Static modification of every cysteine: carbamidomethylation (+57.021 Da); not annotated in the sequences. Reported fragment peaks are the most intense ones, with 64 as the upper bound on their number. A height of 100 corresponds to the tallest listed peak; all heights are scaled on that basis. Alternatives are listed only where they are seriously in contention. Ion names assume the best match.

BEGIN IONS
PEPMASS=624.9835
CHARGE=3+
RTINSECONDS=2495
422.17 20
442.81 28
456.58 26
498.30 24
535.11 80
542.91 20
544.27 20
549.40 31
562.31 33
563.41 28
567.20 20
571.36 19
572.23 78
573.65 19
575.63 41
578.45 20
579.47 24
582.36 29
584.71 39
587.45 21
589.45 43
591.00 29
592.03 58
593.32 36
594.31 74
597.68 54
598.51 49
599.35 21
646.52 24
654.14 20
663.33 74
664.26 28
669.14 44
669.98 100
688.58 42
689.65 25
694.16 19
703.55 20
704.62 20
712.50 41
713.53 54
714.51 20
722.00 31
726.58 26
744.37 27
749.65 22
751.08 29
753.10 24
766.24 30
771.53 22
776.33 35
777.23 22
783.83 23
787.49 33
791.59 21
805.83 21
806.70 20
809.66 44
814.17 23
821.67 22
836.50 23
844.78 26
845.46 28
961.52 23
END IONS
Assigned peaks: 422.17 is y3 | 535.11 is y4 | 663.33 is y5 | 776.33 is y6 | 961.52 is y8 | 688.58 is y11(2+) | 753.10 is y12(2+) | 809.66 is y13(2+) | 844.78 is y14(2+) | 498.30 is b4 | 456.58 is b7(2+) | 549.40 is b9(2+) | 669.98 is b11(2+) | 726.58 is b12(2+) | 664.26 is y5 iso1 | 777.23 is y6 iso1
Match: [Formyl]-RAIEREEGQLQLCSR
Estimated probability: 0.75
Measured neutral mass: 1871.929 Da

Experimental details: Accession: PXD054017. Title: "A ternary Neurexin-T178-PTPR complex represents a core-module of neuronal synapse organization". Species listed for the study: Mus musculus and Rattus norvegicus. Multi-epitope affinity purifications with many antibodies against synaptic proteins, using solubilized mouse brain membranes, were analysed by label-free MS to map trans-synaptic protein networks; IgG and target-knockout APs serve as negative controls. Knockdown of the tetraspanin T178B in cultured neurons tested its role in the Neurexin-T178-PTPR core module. The protease used was trypsin. MS2 resolution: low (0.5 m/z tolerance).